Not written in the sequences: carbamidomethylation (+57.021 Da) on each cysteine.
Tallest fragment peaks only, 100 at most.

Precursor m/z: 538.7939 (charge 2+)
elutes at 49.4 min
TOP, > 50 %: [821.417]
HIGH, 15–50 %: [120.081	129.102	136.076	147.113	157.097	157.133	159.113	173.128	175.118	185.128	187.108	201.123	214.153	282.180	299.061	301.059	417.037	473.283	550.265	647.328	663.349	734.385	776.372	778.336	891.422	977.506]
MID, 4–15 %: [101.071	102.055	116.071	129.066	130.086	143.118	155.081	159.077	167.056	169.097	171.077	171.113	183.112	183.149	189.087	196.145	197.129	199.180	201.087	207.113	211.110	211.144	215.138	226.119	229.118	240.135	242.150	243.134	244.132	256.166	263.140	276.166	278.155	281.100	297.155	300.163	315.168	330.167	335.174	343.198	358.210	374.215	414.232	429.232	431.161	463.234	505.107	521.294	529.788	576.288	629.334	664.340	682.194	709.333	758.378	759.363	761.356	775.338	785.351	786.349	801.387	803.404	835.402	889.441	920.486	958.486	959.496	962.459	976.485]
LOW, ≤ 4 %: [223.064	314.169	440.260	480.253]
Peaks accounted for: 147.113 = y1 +K; 278.155 = y2 +M; 335.174 = y3 +G; 463.234 = y5 +GA; 550.265 = y6 +S; 663.349 = y7 +I; 734.385 = y8 +A; 821.417 = y9 +S; 920.486 = y10 +V; 977.506 = y11 +G; 157.097 = b2 +VG; 256.166 = b3 +V; 343.198 = b4 +S; 414.232 = b5 +A; 130.086 = y1-NH3; 803.404 = y9-H2O; 959.496 = y11-H2O; 480.253 = y11-H2O++; 129.102 = a2; 529.788 = p-H2O++; 315.168 = int. GVSA
Candidates:
#1 VGVSAISGAGMK (confidence 0.99)
Calculated monoisotopic mass: 1075.5696 Da
Precursor error: +3.4 ppm
Matched intensity: 35%
Bond coverage: 10 of 11
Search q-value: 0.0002
Observed mass: 1075.573 Da
Residues whose order the peaks leave open: G8-A9

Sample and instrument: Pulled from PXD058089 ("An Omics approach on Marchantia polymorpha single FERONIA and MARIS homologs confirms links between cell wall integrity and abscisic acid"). Biological source: Marchantia polymorpha. The sample: run type: fraction series; material: thallus with rhizoids; pooled conditions: Tak-1, Tak-2, Mpfer-1, Mpmri-1; extract: strong cation exchange fractionation; fraction: SCX fraction 6. The protein sample was treated with trypsin for digestion. Mass spectrometer: Q Exactive Plus. Fragmentation method: HCD.